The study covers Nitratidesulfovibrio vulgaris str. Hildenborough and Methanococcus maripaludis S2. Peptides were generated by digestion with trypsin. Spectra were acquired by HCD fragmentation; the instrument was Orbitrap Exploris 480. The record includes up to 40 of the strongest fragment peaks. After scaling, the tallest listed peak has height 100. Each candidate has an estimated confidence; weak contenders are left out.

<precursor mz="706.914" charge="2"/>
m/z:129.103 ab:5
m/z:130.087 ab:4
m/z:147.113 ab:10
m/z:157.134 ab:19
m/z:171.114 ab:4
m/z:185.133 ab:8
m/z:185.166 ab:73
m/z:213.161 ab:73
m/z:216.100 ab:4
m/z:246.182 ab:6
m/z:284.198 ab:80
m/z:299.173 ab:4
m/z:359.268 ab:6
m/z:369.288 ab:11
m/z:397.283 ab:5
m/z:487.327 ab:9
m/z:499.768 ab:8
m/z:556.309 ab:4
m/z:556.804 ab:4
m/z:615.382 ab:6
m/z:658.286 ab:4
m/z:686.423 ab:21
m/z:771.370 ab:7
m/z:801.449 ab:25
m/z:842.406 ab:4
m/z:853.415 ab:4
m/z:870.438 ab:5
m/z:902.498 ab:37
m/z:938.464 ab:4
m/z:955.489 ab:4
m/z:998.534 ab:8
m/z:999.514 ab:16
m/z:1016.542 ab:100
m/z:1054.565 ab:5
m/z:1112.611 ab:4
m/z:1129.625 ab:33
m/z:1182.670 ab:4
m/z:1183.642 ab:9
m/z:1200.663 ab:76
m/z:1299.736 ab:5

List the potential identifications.
- IVAINTDAQQLVK | 99%

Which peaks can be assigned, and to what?
y1-H2O 129.103
y1-NH3 130.087
y1 147.113
int VA 171.114
a2 185.166
b2 213.161
int NT 216.100
y2 246.182
b3 284.198
int AIN 299.173
y3 359.268
a4 369.288
b4 397.283
y4 487.327
y9-H2O++ 499.768
y10-H2O++ 556.309
y10-NH3++ 556.804
y5 615.382
y6 686.423
y7 801.449
y8 902.498
y9-H2O 998.534
y9-NH3 999.514
y9 1016.542
b10 1054.565
y10 1129.625
y11-NH3 1183.642
y11 1200.663
y12 1299.736

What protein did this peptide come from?
Cell division protein FtsZ (ftsZ, Q6LXB6, Methanococcus maripaludis), residues 64 to 76.

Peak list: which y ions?
y1, y2, y3, y4, y5, y6, y7, y8, y9, y10, y11 and y12.

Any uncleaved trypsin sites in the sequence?
The peptide contains none.